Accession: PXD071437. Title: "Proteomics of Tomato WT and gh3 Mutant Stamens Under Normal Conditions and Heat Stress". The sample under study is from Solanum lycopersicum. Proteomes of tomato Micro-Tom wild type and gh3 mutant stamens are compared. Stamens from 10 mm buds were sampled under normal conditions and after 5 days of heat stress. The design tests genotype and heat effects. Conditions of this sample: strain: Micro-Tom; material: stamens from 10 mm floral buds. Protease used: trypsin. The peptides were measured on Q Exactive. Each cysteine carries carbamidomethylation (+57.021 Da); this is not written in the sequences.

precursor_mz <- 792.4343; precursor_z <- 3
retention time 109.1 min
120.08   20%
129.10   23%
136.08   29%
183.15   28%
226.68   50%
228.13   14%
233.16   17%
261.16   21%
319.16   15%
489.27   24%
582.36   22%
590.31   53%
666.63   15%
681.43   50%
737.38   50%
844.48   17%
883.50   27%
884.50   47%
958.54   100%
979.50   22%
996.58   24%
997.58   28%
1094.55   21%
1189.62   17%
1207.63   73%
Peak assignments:
- Imm-F, 120.08
- y1-H2O, 129.10
- Imm-Y, 136.08
- LF-CO internal, 233.16
- LF internal, 261.16
- y3, 319.16
- y5, 489.27
- b6, 582.36
- y6, 590.31
- b7, 681.43
- y7, 737.38
- b16-H2O²⁺, 884.50
- b9, 958.54
- y9, 979.50
- y10, 1094.55
- y11-H2O, 1189.62
- y11, 1207.63
Putative peptide: KPTVGVVYNPIIDELFTGIDGK
Chance of being right: 99%
Lower-ranked matches: none
Modifications: none
Elemental formula: C110H175N25O33
Theoretical neutral mass: 2374.2784 Da
Precursor mass error: +1.1 ppm
Intensity explained: 75%
Cleavages seen: 10 of 21
From protein: Inositol monophosphatase 3 (IMP3, P54928)
Position in protein: 117-138
Species: Solanum lycopersicum
Neutral mass: 2374.281 Da
Order taken from the database: K1-V6, Y8-N9, P10-I11, E14-L15, G18-I19, D20-K22